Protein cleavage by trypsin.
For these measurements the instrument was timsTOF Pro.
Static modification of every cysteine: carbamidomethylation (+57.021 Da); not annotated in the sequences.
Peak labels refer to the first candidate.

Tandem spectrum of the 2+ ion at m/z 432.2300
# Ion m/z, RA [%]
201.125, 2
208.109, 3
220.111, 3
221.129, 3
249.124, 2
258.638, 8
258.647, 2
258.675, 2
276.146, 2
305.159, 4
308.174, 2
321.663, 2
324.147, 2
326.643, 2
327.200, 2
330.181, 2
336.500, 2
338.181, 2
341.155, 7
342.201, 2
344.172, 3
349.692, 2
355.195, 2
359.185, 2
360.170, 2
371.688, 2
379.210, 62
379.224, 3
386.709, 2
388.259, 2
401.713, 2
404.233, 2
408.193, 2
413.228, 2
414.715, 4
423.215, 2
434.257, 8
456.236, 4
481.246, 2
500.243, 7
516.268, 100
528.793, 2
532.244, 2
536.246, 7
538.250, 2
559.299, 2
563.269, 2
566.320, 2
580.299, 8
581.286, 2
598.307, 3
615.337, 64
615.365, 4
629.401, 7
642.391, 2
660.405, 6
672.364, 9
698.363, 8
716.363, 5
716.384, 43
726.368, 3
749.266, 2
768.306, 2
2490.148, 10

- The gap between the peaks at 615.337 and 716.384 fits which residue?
  gap=101.047; residue=threonine (T); residue mass=101.048

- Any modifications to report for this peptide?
  No modifications to list.

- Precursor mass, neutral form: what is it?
  Using (m/z − 1.00728) × 2, the mass is 862.445 Da.

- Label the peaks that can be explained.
  - 379.210: y3 +GFR
- 516.268: y4 +H
- 258.638: y4++
- 615.337: y5 +V
- 308.174: y5++
- 716.384: y6 +T
- 249.124: b2 +FT
- 305.159: y2-NH3
- 598.307: y5-NH3
- 349.692: y6-H2O++
- 330.181: b3-H2O
- 221.129: a2
- 201.125: int TV
- 338.181: int TVH

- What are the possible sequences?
  FTVHGFR - 95%

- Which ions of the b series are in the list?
  b2.

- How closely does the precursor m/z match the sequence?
  The calculated m/z equals 432.2298; accordingly, the error equals +0.6 ppm.

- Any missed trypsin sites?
  No.

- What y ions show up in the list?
  y3, y4, y5 and y6.